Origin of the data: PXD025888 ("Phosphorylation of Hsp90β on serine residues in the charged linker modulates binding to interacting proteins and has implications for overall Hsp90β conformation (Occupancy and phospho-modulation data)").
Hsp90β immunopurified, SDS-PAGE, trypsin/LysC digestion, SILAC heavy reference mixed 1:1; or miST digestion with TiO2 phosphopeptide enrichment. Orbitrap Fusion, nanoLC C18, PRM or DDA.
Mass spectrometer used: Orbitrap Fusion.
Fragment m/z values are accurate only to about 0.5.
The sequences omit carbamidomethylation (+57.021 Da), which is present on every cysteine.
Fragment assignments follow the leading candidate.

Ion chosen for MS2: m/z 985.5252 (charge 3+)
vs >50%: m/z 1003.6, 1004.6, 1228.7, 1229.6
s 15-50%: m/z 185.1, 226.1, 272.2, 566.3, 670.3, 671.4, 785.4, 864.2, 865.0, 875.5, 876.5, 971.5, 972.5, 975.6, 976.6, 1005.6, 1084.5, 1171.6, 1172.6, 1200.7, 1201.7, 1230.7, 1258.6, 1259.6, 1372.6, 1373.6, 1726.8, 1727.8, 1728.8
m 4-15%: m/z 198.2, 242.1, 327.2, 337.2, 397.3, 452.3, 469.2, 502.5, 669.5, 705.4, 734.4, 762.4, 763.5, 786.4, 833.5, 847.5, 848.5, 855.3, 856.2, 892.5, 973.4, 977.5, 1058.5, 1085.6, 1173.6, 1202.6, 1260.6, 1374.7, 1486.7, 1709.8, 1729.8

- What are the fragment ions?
    185.1 y(1)
  397.3 y(3)
  502.5 b(9)++
  566.3 b(5)
  670.3 y(6)
  671.4 y(6) M+1
  762.4 b(7)
  785.4 y(7)
  786.4 y(7) M+1
  847.5 a(8)
  864.2 y(16)++
  875.5 b(8)
  892.5 b(17)++
  971.5 y(8)
  972.5 y(8) M+1
  975.6 a(9)
  1003.6 b(9)
  1004.6 b(9) M+1
  1084.5 y(9)
  1171.6 y(10)
  1200.7 a(11)
  1228.7 b(11)
  1229.6 b(11) M+1
  1258.6 y(11)
  1259.6 y(11) M+1
  1372.6 y(12)
  1373.6 y(12) M+1
  1709.8 y(16)-NH3
  1726.8 y(16)

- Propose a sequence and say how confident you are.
  AVQTR(+10)PVLQPQPGSLNSSIWDGSEVLR(+10)
Estimated confidence: 99%

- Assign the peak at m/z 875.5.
  m/z 875.5, ion b(8), the first 8 residues (AVQTRPVL), charge 1+.